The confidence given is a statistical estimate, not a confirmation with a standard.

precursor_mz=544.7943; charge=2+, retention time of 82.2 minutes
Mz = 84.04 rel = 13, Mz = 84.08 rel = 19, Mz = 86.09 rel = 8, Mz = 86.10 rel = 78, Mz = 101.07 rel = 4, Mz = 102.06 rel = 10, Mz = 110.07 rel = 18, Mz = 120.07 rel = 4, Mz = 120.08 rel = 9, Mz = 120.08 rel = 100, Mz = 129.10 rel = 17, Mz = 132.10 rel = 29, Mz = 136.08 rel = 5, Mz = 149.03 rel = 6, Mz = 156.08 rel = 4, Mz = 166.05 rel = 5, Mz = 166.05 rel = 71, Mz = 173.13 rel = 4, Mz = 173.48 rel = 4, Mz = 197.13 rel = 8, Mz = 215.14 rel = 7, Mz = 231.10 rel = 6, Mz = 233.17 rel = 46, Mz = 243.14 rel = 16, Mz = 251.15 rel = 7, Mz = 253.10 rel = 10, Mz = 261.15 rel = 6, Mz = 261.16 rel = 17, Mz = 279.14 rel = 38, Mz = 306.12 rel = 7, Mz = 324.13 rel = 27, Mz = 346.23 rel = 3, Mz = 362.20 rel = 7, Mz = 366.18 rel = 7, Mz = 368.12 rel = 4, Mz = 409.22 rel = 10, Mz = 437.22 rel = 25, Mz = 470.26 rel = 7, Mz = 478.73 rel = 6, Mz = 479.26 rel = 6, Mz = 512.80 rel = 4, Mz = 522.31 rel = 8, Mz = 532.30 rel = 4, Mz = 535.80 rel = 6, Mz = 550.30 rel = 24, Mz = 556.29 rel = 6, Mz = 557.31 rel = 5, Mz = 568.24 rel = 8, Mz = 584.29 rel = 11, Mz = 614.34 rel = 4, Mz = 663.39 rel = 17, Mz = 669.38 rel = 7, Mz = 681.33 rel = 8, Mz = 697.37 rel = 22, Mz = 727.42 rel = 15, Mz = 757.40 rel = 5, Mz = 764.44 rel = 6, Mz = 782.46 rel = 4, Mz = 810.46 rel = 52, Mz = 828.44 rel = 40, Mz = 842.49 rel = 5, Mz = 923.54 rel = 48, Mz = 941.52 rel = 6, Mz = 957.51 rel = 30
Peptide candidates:
  FLADHLLLM[Oxidation] (0.99)
PTMs: oxidation on M9 | Elemental formula: C51H81N11O13S | Theoretical neutral mass: 1087.5736 Da | Precursor mass error: +0.4 ppm | Backbone bonds with an ion: 7 of 8 | Protein's organism: Homo sapiens | Neutral mass: 1087.574 Da
Identified fragments: 86.10 = imm. L/I | 102.06 = y1-CH4SO | 110.07 = imm. H | 120.08 = imm. F | 166.05 = y1 | 215.14 = y2-CH4SO | 233.17 = a2 | 251.15 = int(HL) | 253.10 = int(DH) | 261.16 = b2 | 279.14 = y2 | 324.13 = int(ADH) | 366.18 = int(DHL) | 437.22 = int(LADH) | 479.26 = int(DHLL) | 512.80 = parent-CH4SO 2+ | 556.29 = a5 | 584.29 = b5 | 669.38 = a6 | 697.37 = b6 | 757.40 = y6 | 764.44 = y7-CH4SO | 782.46 = a7 | 810.46 = b7 | 828.44 = y7 | 923.54 = b8 | 941.52 = y8
Likely co-fragmented peptide: KLWEGLTEL, charge 2, m/z 544.80; its peaks: 132.10 = y1 | 261.15 = y2 | 362.20 = y3 | 557.31 = b4 | 614.34 = b5 | 727.42 = b6 | 957.51 = b8

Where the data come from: Sampled organism(s): Homo sapiens. These are peptides measured without any protease digest. Data were collected with HCD fragmentation on Orbitrap Fusion.